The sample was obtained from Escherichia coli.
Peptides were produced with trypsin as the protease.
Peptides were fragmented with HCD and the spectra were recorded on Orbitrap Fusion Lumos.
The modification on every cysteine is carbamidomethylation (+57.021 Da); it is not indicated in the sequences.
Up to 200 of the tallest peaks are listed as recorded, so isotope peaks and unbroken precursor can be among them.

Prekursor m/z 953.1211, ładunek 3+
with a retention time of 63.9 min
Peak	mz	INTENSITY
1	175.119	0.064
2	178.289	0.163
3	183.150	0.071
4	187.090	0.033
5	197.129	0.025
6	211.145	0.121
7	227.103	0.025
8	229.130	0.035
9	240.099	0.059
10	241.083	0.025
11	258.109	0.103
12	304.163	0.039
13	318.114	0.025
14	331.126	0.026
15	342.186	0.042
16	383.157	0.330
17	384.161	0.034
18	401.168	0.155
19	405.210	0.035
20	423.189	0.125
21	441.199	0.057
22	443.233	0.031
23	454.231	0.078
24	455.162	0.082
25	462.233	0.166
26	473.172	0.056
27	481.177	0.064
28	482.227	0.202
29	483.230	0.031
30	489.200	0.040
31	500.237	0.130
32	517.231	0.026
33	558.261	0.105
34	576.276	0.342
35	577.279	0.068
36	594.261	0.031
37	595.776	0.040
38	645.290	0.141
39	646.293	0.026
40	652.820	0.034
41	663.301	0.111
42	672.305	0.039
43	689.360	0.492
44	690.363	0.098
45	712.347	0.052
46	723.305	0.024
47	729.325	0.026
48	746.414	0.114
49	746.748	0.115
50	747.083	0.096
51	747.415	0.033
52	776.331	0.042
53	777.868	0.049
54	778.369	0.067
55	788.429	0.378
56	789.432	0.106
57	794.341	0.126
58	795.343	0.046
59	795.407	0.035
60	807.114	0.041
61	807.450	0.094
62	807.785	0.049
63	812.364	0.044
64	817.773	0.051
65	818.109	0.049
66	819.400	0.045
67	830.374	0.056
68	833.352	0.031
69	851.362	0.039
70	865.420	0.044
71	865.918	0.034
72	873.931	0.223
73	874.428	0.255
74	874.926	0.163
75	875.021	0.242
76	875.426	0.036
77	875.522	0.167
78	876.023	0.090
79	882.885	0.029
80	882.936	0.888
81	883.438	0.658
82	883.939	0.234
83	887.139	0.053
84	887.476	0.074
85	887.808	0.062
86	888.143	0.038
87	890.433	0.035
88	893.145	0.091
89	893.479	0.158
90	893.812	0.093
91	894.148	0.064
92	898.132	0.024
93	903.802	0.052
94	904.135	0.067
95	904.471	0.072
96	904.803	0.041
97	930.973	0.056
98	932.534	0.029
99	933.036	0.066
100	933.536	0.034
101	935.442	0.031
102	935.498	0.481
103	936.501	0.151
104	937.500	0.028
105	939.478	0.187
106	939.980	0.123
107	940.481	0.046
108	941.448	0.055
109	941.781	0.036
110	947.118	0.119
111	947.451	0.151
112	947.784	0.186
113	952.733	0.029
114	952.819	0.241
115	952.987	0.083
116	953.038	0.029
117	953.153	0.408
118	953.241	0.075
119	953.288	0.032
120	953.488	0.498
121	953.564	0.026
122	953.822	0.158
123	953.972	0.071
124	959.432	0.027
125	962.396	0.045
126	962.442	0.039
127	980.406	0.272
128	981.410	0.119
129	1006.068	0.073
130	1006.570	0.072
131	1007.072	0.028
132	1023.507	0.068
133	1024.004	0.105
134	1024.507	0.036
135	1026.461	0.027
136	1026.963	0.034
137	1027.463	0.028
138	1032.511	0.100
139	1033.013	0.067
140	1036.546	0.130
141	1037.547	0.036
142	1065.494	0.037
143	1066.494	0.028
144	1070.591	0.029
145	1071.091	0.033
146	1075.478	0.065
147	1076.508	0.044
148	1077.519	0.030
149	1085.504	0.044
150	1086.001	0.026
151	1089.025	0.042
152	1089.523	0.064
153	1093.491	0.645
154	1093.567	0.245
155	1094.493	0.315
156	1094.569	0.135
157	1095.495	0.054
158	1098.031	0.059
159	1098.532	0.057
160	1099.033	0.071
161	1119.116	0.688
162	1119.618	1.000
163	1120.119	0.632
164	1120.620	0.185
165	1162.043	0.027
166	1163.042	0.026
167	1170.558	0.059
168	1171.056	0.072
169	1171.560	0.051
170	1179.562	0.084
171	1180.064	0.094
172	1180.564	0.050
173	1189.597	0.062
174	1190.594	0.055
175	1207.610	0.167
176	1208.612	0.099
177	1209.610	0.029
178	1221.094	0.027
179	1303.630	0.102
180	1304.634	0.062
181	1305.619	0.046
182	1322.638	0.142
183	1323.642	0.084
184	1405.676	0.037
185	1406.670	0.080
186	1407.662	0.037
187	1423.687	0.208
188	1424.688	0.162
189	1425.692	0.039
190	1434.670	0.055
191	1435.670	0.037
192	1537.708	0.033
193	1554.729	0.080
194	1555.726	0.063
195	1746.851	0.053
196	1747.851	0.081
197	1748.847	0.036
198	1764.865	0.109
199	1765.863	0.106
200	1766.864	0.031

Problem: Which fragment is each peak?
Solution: y1 +R = 175.119; y2 +E = 304.163; y3 +T = 405.210; y4 +G = 462.233; y5 +N = 576.276; y6 +I = 689.360; y7 +V = 788.429; y8 +F = 935.498; y9 +T = 1036.546; y10 +G = 1093.567; y11 +N = 1207.610; y12 +D = 1322.638; y13 +T = 1423.687; y13^2 = 712.347; y14 +M = 1554.729; y14^2 = 777.868; y16 +PL = 1764.865; y16^2 = 882.936; y17^2 +I = 939.478; y19^2 +GE = 1032.511; y20^2 +M = 1098.031; y21^2 +Y = 1179.562; b2 +EQ = 258.109; b3 +E[+14.0157] = 401.168; b4 +V = 500.237; b5 +Y = 663.301; b6 +M = 794.341; b7 +G = 851.362; b8 +E = 980.406; b9 +I = 1093.491; b11 +PL = 1303.630; b12 +M = 1434.670; y5-H2O = 558.261; y11-H2O = 1189.597; y12-NH3 = 1305.619; y12-H2O^2 = 652.820; y13-H2O = 1405.676; y13-NH3 = 1406.670; y14-NH3 = 1537.708; y16-H2O = 1746.851; y16-NH3 = 1747.851; y16-H2O^2 = 873.931; y17-NH3^2 = 930.973; y19-H2O^2 = 1023.507; y19-NH3^2 = 1024.004; y20-H2O^2 = 1089.025; y20-NH3^2 = 1089.523; y21-H2O^2 = 1170.558; b2-H2O = 240.099; b2-NH3 = 241.083; b3-H2O = 383.157; b4-H2O = 482.227; b5-H2O = 645.290; b6-H2O = 776.331; b7-H2O = 833.352; b8-H2O = 962.396; b9-H2O = 1075.478; a9 = 1065.494; prec-H2O^3 = 947.118; internal IP-CO = 183.150; internal IP = 211.145; internal MGE = 318.114; internal TDN = 331.126; internal PLM = 342.186; internal PLMT = 443.233; internal YMGE = 481.177; internal PLMTDN = 672.305; b3-H2O iso1 = 384.161; b4-H2O iso1 = 483.230; y5 iso1 = 577.279; b5-H2O iso1 = 646.293; y6 iso1 = 690.363; y14^2 iso1 = 778.369; y7 iso1 = 789.432; b6 iso1 = 795.343; y16-H2O^2 iso1 = 874.428; y16-H2O^2 iso2 = 874.926; y16-H2O^2 iso3 = 875.426; y16^2 iso1 = 883.438; y16^2 iso2 = 883.939; y8 iso1 = 936.501; y8 iso2 = 937.500; y17^2 iso1 = 939.980; y17^2 iso2 = 940.481; prec-H2O^3 iso1 = 947.451; prec-H2O^3 iso2 = 947.784; b8 iso1 = 981.410; y19-NH3^2 iso1 = 1024.507; y19^2 iso1 = 1033.013; y9 iso1 = 1037.547; a9 iso1 = 1066.494; b9 iso1 = 1094.493; y10 iso1 = 1094.569; b9 iso2 = 1095.495; y20^2 iso1 = 1098.532; y20^2 iso2 = 1099.033; y21-H2O^2 iso1 = 1171.056; y21-H2O^2 iso2 = 1171.560; y21^2 iso1 = 1180.064; y21^2 iso2 = 1180.564; y11-H2O iso1 = 1190.594; y11 iso1 = 1208.612; y11 iso2 = 1209.610; b11 iso1 = 1304.634; y12 iso1 = 1323.642; y13-NH3 iso1 = 1407.662; y13 iso1 = 1424.688; y13 iso2 = 1425.692; b12 iso1 = 1435.670; y14 iso1 = 1555.726; y16-NH3 iso1 = 1748.847; y16 iso1 = 1765.863; y16 iso2 = 1766.864

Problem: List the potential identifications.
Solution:
- EQE[+14.0157]VYMGEIPLMTDNGTFVINGTER | probable